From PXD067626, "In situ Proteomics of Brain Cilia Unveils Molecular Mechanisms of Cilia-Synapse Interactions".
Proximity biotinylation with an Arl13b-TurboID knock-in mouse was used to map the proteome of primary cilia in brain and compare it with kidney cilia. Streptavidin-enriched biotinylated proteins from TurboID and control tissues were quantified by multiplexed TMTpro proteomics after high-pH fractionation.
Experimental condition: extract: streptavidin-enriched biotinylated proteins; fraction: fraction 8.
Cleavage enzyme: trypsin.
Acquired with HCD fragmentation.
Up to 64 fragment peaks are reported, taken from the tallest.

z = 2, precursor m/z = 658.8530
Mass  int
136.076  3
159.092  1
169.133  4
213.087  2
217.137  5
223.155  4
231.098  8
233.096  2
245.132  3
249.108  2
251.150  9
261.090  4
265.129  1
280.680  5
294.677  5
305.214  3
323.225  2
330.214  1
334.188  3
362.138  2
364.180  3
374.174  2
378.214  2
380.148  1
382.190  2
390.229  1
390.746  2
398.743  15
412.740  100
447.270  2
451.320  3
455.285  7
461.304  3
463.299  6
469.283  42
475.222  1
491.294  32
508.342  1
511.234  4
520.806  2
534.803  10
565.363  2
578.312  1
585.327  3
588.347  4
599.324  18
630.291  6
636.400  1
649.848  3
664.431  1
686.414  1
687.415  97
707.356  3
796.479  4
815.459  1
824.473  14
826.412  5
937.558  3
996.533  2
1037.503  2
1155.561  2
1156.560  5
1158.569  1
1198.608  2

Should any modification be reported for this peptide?
Yes. Mods: a TMTpro tag on the N-terminus.

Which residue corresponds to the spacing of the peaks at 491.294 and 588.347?
Gap of 97.053 observed, consistent with residue mass 97.053 for proline (P).

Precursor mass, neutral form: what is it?
1315.691 Da, where the mass equals 2 times (m/z − 1.00728).

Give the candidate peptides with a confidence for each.
[TMTpro]-WPVHLMET
Probability: 0.99

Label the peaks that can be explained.
b4²⁺ 412.740; b3 687.415; b5²⁺ 469.283; b1 491.294; b7²⁺ 599.324; b4 824.473; b6²⁺ 534.803; internal HL 251.150; y2-H2O 231.098; a1 463.299; y5 630.291; internal LM-CO 217.137; y7 826.412; internal ME 261.090; internal HL-CO 223.155; b2 588.347; internal HLME 511.234; a4 796.479; internal LM 245.132; intact tag 305.214; internal PVHLME 707.356; precursor-H2O²⁺ 649.848; internal PVH 334.188; b5 937.558; y2 249.108; internal PVHL 447.270; internal LME 374.174; internal ME-CO 233.096; internal HLM 382.190; y3-H2O 362.138; internal PVHLM 578.312; y4-H2O 475.222; y3 380.148; W immonium 159.092

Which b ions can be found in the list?
b1, b2, b3, b4, b5, b6 and b7.